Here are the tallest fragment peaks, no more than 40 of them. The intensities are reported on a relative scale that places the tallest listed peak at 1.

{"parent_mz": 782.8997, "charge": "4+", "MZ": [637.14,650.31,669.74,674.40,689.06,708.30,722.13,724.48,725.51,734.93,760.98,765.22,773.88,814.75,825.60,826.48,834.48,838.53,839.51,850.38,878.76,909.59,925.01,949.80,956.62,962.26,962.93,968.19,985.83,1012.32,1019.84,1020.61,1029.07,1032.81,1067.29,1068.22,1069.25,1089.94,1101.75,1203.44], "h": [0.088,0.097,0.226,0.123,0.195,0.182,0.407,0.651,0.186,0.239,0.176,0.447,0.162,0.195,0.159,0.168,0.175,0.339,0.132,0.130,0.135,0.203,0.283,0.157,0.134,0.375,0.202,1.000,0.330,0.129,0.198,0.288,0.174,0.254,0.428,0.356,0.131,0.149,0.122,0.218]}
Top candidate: INPEVPVDLVIDHSVQVDSYANPEALER[Label:13C(6)15N(4)] (90%)
Calculated monoisotopic mass: 3127.5701 Da
Precursor error: -0.1 ppm
Intensity explained: 43%
Backbone bonds with an ion: 10 of 27
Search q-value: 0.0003
Source protein: Aconitate hydratase A (acnA, P63433)
Protein positions: 117-144
Organism: Staphylococcus aureus
Stretches of unproven order: I1-N2, P3-P6, V7-S14, V17-D18, P23-R28
Assigned peaks: 724.48 (y(6)); 838.53 (y(7)); 909.59 (y(8)); 968.19 (y(26)^3+); 650.31 (b(6)); 765.22 (b(14)^2+); 814.75 (b(15)^2+); 878.76 (b(16)^2+); 985.83 (b(18)^2+); 1029.07 (b(19)^2+); 1203.44 (b(22)^2+); 1101.75 (b(20)-18^2+); 725.51 (y(6) isotope); 839.51 (y(7) isotope)

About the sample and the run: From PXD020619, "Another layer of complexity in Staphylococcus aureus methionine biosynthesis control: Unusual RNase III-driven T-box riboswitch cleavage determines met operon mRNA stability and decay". This sample is of Staphylococcus aureus subsp. aureus str. Newman origin. The sample: strain: Newman; material: cells; medium: chemically defined medium without methionine; treatment: methionine addition after methionine deprivation; dose: 10 mM methionine. Protease used: trypsin. The fragment scans are low resolution (about ±0.5 m/z).